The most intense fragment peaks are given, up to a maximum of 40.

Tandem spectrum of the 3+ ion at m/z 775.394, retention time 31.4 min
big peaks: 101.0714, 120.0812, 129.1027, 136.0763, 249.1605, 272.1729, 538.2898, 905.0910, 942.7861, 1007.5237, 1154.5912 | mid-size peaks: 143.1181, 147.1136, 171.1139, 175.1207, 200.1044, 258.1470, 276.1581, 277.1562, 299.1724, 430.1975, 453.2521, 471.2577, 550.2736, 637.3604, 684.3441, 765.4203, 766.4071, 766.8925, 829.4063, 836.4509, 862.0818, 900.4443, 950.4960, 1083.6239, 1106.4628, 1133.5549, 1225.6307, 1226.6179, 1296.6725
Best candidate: AVQTAQTEAQAAFGNAQVYVEK - confident, 99%
Molecular formula: C101H158N28O35
Theoretical neutral mass: 2323.1444 Da
Explained intensity: 61%
Backbone bonds with an ion: 16 of 21
Peak identities: [(147.1136, "y1"), (276.1581, "y2"), (538.2898, "y4"), (637.3604, "y5"), (765.4203, "y6"), (836.4509, "y7"), (950.4960, "y8"), (1007.5237, "y9"), (1154.5912, "y10"), (1225.6307, "y11"), (1296.6725, "y12"), (171.1139, "b2"), (299.1724, "b3"), (471.2577, "b5"), (829.4063, "b8"), (900.4443, "b9"), (129.1027, "y1-H2O"), (258.1470, "y2-H2O"), (453.2521, "b5-H2O"), (143.1181, "a2"), (200.1044, "AQ internal"), (430.1975, "AQTE internal"), (101.0714, "immonium Q"), (120.0812, "immonium F"), (136.0763, "immonium Y")]

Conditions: Species sampled: Desulfofundulus sp. TPOSR. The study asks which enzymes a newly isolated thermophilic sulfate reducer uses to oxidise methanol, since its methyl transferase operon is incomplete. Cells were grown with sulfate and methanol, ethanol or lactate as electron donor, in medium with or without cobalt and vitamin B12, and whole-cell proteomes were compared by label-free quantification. Recorded for this sample: strain: TPOSR (DSM 110707); genome: GCF_011393055.1; material: cells; treatment: lactate (20 mM) as electron donor; time: mid-exponential phase. Proteins were digested with trypsin. Acquisition details: instrument Orbitrap Exploris 480, fragmentation HCD.